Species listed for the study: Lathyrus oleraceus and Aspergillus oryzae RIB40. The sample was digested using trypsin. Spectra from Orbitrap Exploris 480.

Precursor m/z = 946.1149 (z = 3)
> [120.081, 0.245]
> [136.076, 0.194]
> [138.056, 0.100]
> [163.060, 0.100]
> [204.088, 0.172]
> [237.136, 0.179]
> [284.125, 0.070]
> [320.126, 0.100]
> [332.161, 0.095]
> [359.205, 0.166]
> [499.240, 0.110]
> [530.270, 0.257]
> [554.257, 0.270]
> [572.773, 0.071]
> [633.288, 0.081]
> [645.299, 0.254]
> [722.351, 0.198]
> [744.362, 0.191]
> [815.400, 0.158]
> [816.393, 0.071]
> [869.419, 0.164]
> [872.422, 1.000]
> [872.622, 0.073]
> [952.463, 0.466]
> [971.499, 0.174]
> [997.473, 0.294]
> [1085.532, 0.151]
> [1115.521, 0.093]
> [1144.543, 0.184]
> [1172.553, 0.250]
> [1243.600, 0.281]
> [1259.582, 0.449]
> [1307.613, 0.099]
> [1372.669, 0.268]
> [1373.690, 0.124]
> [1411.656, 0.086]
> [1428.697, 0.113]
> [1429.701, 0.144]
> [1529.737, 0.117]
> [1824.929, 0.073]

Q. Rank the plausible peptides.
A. VHSTEPAFQFYTGQGTNVGAVDGNPSR, confident, 99%

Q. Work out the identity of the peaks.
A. 359.21 y3 | 530.27 y5 | 645.30 y6 | 744.36 y7 | 815.40 y8 | 872.42 y9 | 971.50 y10 | 1085.53 y11 | 1243.60 y13 | 1428.70 y15 | 1529.74 y16 | 237.14 b2 | 554.26 b5 | 722.35 b7 | 869.42 b8 | 997.47 b9 | 499.24 b9^2 | 1144.54 b10 | 572.77 b10^2 | 1307.61 b11 | 1411.66 y15-17 | 120.08 imm F | 136.08 imm Y | 1429.70 y15 iso1

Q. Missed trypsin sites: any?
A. Missed cleavages: none.

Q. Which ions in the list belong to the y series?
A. y3, y5, y6, y7, y8, y9, y10, y11, y13, y15 and y16.